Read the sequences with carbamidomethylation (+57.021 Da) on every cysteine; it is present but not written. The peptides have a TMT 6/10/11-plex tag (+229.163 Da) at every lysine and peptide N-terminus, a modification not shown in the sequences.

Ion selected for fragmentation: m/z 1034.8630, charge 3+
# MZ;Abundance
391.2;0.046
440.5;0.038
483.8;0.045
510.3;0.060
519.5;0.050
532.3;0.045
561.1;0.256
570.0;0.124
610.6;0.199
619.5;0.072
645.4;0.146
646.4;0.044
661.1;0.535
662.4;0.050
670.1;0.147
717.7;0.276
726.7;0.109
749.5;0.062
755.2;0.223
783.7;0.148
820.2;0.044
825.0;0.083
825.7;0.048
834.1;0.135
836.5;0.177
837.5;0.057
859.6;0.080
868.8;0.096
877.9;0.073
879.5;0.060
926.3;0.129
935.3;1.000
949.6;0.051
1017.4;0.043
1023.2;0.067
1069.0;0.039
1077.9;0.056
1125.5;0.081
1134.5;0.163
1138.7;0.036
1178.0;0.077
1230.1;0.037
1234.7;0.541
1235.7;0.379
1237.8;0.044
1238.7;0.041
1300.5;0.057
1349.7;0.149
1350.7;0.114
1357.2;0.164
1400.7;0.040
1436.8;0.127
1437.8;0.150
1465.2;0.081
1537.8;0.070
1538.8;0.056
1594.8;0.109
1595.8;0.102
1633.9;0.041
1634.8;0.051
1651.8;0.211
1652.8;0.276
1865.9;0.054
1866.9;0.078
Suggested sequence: SQSLPHSATVTLGGTSDPSTLSSSALSER (high)
Modified residues: only the fixed ones; Bonds covered: 19 of 28; From protein: TBC1 domain family member 22A (TBC1D22A, Q8WUA7); Protein's organism: Homo sapiens; Neutral mass: 3101.567 Da; Order not fixed by the main ion series: S1-S3, P5-H6, P18-L21, S24-L26, S27-E28
What each peak is: b17^2 935.3 | y12 1234.7 | b11-18^2 661.1 | y12+i 1235.7 | b12-18^2 717.7 | b13^2 755.2 | y17 1651.8 | b10-18^2 610.6 | y8 836.5 | b26^2 1357.2 | b21^2 1134.5 | y13 1349.7 | b14^2 783.7 | b11^2 670.1 | b4 645.4 | b15^2 834.1 | b17-18^2 926.3 | y14 1436.8 | b9^2 570.0 | y13+i 1350.7 | b12^2 726.7 | y16 1594.8 | y16+i 1595.8 | b16-18^2 or b16-17^2 868.8 | b15-18^2 825.0 | b28^2 1465.2 | b10^2 619.5 | y15 1537.8 | y7 749.5 | b6 879.5 | y8+i 837.5 | y15+i 1538.8 | y19 1865.9 | y17-17 1634.8 | b8^2 519.5 | y6 662.4 | y3 391.2 | b7^2 483.8 | b3 532.3 | y25^3 820.2 | b4+i 646.4 | b10 1237.8 | b10+i 1238.7 | y17-18 1633.9 | b6^2 440.5 | b9 1138.7

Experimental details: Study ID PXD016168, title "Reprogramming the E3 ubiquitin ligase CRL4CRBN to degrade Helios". Sample organism: Homo sapiens. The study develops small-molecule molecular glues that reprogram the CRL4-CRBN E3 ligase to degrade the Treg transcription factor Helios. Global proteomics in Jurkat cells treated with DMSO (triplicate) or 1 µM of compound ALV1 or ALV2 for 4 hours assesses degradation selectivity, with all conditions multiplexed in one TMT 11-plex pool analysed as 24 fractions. Sample details: run type: fraction series; strain: Jurkat; material: cells; health: T-cell acute lymphoblastic leukemia cell line; time: 4 hours; tmt channels: vehicle (DMSO) x3, ALV1 1 µM, ALV2 1 µM; fraction: 8. Enzymatic digestion was performed using trypsin. The instrument in this experiment was Orbitrap Fusion Lumos; ions were fragmented by CID. Expect fragment mass errors of up to 0.5 m/z.